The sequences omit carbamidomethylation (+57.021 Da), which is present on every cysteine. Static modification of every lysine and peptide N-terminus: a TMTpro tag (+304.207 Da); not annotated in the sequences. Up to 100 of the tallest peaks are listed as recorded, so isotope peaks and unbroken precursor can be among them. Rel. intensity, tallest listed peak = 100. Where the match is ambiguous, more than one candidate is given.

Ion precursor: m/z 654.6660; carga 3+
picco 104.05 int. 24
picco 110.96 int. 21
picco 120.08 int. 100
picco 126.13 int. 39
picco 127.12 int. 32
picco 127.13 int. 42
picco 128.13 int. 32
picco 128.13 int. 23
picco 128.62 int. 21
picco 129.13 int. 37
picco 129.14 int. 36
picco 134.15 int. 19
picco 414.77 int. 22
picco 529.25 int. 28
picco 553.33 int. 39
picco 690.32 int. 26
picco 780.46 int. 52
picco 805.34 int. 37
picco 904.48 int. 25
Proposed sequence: TFLNMFVDSNQDAR
Conf.: 90%
Share of listed intensity explained: 82%; Bond coverage: 4 of 13; Protein's organism: Mus musculus
Assigned peaks:
- F immonium, 120.08
- b4, 780.46
- reporter, 127.13
- b2, 553.33
- reporter, 126.13
- reporter, 129.13
- y7, 805.34
- reporter, 129.14
- reporter, 128.13
- reporter, 127.12
- y6, 690.32
- M immonium, 104.05
- reporter, 128.13
- reporter, 134.15

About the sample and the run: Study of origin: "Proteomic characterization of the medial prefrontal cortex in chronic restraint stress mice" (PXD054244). The material is from Mus musculus. Proteolysis was carried out with trypsin. Note that the instrument was Orbitrap Fusion Lumos.